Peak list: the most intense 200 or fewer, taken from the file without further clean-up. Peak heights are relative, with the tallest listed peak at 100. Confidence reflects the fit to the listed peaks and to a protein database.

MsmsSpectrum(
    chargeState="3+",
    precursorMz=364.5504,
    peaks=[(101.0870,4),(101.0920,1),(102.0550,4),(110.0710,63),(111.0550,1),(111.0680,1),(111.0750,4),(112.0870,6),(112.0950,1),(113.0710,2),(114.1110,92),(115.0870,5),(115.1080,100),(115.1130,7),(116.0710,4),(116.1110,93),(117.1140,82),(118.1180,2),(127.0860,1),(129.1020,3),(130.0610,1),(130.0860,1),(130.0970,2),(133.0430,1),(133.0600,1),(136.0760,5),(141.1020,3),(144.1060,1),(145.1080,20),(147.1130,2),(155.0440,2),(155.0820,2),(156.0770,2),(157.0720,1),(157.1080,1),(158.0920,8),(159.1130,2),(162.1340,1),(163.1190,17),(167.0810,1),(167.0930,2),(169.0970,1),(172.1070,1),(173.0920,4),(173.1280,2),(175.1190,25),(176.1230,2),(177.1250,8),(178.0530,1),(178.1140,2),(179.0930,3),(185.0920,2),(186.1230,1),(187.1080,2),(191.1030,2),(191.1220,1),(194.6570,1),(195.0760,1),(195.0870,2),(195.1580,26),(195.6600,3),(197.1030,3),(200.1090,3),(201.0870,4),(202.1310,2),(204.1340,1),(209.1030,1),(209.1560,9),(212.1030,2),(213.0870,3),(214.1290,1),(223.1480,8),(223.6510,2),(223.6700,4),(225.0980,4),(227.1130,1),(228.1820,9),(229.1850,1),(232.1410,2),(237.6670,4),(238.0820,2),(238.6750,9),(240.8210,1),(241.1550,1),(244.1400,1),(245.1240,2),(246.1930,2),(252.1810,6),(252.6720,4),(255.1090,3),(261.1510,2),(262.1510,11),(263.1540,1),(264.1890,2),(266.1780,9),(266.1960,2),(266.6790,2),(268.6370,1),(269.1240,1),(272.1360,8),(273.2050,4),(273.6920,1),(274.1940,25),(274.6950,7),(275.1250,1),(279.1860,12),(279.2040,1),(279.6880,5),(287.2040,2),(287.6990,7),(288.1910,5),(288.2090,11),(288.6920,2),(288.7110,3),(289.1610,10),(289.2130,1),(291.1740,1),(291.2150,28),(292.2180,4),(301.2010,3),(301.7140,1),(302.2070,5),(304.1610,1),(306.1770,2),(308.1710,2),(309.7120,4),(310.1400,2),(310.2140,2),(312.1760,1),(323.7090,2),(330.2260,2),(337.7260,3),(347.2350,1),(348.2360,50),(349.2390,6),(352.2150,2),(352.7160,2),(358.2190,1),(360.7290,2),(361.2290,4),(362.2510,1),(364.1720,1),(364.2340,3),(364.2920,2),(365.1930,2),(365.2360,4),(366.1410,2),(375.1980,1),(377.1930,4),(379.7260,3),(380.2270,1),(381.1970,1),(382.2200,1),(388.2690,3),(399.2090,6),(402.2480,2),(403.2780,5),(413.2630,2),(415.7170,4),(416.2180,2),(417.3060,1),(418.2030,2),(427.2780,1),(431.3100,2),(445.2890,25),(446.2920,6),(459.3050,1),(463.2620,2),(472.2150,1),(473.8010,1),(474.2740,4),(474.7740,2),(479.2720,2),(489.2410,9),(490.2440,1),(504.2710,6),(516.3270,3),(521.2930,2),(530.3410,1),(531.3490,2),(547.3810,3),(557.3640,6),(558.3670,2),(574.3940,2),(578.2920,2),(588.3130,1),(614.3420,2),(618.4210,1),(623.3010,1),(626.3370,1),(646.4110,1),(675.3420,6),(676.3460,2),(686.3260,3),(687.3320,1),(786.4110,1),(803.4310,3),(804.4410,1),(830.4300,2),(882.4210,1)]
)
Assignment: [+144.1021]-GSAEVRGK[+144.1021] (firm, 98%)
PTMs: an iTRAQ 4-plex tag on the N-terminus and an iTRAQ 4-plex tag on K8
Chemical formula: C40[13C]6H82N14[15N]2O14
Monoisotopic mass: 1090.6338 Da
Explained intensity: 46%
Backbone bonds with an ion: 6 of 7
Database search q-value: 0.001
Source protein: EH domain binding protein 1-like 1 (Ehbp1l1, E9QP49)
Protein's organism: Mus musculus
Neutral mass: 1090.629 Da
Annotated peaks: 115.11: reporter; 116.11: reporter; 114.11: reporter; 117.11: reporter; 348.24: y2; 291.22: y1; 145.11: cleaved tag; 289.16: b2; 489.24: b4; 115.11: reporter; 349.24: y2 13C; 112.09: imm(R-NH3); 302.21: y4++; 292.22: y1 13C; 252.67: y3++; 102.06: imm(E); 273.21: y1-H2O; 118.12: reporter 13C; 402.25: y6++; 330.23: y2-H2O; 202.13: b1; 588.31: b5; 358.22: y5-NH3++; 490.24: b4 13C

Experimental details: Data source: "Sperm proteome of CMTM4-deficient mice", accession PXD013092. Organism: Mus musculus. Recorded for this sample: material: sperm; itraq mix: Cmtm4 knockout and wild type. The digestion used trypsin. The data come from Q Exactive.